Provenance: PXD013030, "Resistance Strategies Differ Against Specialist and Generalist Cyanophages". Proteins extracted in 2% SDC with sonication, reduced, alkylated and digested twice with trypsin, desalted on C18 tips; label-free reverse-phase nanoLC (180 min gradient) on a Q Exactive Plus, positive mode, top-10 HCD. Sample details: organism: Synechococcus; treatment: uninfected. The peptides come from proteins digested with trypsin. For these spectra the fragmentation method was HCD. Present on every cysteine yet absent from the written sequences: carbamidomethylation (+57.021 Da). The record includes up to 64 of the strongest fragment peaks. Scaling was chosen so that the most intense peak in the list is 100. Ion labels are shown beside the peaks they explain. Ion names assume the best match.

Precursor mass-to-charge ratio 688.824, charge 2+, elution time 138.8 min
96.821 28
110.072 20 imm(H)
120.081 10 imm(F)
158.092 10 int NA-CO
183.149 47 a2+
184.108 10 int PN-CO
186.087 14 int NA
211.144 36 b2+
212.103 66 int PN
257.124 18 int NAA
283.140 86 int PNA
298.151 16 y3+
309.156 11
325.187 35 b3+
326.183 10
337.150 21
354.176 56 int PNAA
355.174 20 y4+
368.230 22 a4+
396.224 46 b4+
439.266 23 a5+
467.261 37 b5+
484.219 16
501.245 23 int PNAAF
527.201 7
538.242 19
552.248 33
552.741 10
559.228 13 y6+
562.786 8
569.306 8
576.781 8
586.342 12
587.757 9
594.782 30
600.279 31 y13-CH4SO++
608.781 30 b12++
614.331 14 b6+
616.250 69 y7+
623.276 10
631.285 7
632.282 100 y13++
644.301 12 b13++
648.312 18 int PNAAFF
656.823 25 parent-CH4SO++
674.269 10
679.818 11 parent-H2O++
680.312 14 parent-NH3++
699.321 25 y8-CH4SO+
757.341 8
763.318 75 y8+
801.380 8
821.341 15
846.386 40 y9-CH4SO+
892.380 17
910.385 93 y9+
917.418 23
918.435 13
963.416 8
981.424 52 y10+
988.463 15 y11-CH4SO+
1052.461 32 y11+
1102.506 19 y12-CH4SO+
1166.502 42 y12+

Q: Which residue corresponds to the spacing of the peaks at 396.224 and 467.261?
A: Gap of 71.037 observed, consistent with residue mass 71.037 for alanine (A).

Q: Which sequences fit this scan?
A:
- LPNAAFFGGM(+15.99)GHAA	0.99

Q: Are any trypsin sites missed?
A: No site was missed.

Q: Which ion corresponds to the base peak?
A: The signal at m/z 632.282 corresponds to y13++, namely the last 13 residues (PNAAFFGGMGHAA), charge 2+.

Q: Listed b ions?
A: b2, b3, b4, b5, b6, b12 and b13.

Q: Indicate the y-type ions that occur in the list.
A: y3, y4, y6, y7, y8, y9, y10, y11, y12 and y13.